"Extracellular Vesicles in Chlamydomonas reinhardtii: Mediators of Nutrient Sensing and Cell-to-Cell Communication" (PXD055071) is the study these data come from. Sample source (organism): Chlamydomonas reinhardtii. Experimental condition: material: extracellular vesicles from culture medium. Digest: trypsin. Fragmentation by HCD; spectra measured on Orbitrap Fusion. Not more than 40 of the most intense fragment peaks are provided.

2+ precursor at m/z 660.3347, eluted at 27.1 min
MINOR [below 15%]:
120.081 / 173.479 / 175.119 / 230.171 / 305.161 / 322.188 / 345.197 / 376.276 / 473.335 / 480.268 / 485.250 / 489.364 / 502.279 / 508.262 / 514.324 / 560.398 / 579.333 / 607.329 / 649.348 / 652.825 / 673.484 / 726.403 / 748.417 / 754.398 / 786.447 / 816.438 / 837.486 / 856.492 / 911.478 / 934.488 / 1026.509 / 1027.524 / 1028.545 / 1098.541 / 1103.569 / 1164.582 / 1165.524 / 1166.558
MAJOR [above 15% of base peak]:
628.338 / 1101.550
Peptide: (+229.16)-DYVFPM(+15.99)FR (99%)
Chemical formula: C60[13C]4H91N12[15N]O15S
Error: -2.6 ppm
Protein match: argininosuccinate synthase (CHLRE_09g416050v5, A8J506)
Residues the ladder does not order: P5-M6
Assignments:
m/z 120.081: Imm-F
m/z 175.119: y1
m/z 230.171: cleaved tag
m/z 305.161: y2-NH3
m/z 322.188: y2
m/z 345.197: b1
m/z 480.268: a2
m/z 502.279: y4-CH4SO
m/z 508.262: b2
m/z 579.333: a3
m/z 607.329: b3
m/z 628.338: precursor-CH4SO(2+)
m/z 649.348: y5-CH4SO
m/z 726.403: a4
m/z 748.417: y6-CH4SO
m/z 754.398: b4
m/z 911.478: y7-CH4SO
m/z 934.488: b6-CH4SO